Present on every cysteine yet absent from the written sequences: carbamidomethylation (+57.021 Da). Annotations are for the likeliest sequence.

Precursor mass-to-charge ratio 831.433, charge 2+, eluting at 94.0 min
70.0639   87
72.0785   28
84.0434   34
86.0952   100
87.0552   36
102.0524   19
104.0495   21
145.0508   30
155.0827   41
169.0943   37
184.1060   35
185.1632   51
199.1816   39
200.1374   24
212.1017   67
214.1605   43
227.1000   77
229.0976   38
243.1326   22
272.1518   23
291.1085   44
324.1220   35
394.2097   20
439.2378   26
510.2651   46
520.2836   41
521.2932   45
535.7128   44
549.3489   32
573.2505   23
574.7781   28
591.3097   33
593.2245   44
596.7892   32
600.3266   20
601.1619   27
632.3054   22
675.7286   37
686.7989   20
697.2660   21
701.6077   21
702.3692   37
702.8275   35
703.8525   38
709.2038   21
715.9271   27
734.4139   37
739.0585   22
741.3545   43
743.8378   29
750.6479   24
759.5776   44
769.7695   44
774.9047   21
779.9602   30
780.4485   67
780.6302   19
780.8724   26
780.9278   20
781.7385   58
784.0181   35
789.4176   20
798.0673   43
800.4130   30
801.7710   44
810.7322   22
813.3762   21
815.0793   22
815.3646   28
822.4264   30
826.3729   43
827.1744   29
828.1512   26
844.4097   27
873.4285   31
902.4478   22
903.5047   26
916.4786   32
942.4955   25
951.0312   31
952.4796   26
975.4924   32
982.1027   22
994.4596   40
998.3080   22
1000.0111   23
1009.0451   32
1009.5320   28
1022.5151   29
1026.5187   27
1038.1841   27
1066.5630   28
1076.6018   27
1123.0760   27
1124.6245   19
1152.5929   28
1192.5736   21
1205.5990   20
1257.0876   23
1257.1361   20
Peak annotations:
y5 591.3097
y8 +FVD 952.4796
y10 +SL 1152.5929
b2 +NP 212.1017
b4 +NL 439.2378
b5 +A 510.2651
y2-H2O 200.1374
y7-H2O²⁺ 394.2097
y11-H2O 1205.5990
a1 87.0552
a2 184.1060
p-H2O²⁺ 822.4264
imm. P 70.0639
imm. V 72.0785
imm. E-H2O 84.0434
imm. L/I 86.0952
Best candidate: NPNLASLFVDPEFAK
Chance of being right: 90%
Formula: C77H116N18O23
Calculated monoisotopic mass: 1660.8461 Da
Cleavages seen: 5 of 14
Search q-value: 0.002
Source protein: 6-phosphogluconate dehydrogenase, decarboxylating (L484_012090, W9S0V2)

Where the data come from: Sampled organism(s): Morus alba. Sample conditions: material: suspension culture cells; extract: total protein, phenol extraction, tryptic digest. Proteins were proteolysed with trypsin. How were the spectra acquired? On 6550 iFunnel Q-TOF LC/MS, using CID.